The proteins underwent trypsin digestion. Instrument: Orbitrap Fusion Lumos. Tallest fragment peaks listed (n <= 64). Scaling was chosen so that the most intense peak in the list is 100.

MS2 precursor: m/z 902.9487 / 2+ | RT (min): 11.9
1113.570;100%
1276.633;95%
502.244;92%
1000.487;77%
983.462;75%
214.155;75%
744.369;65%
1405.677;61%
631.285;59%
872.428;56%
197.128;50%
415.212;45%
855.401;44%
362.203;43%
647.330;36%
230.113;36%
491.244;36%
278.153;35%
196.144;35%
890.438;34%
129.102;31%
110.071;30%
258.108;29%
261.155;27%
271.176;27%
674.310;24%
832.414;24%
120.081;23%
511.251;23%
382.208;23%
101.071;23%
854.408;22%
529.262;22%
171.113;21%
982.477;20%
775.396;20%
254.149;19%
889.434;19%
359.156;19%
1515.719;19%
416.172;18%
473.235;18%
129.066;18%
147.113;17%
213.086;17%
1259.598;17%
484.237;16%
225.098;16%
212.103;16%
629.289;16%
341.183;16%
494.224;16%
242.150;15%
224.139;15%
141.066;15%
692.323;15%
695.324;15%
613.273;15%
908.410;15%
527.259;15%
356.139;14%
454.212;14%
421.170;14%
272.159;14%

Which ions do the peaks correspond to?
y9 = 1113.570; y10 = 1276.633; y4 = 502.244; y8 = 1000.487; y8-17 = 983.462; int(LQ-28) = 214.155; y6 = 744.369; y11 = 1405.677; y5 = 631.285; y7 = 872.428; y3 = 415.212; y7-17 = 855.401; int(TQ) = 230.113; y2 = 278.153; y1-18 = 129.102; imm H = 110.071; int(QE) = 258.108; b6-18 = 674.310; b5-18 = 511.251; b4-18 = 382.208; imm Q = 101.071; b5 = 529.262; b2 = 171.113; y8-18 = 982.477; b3-18 = 254.149; int(TQE) = 359.156; y12-18 = 1515.719; y1 = 147.113; y10-17 = 1259.598; y4-18 = 484.237; int(SH) = 225.098; int(TQ-18) = 212.103; int(LQ) = 242.150; b6 = 692.323; y5-18 = 613.273; int(SHM) = 356.139; int(QEY) = 421.170; b3 = 272.159

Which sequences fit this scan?
LGTQEYLQQLESHMK (99%)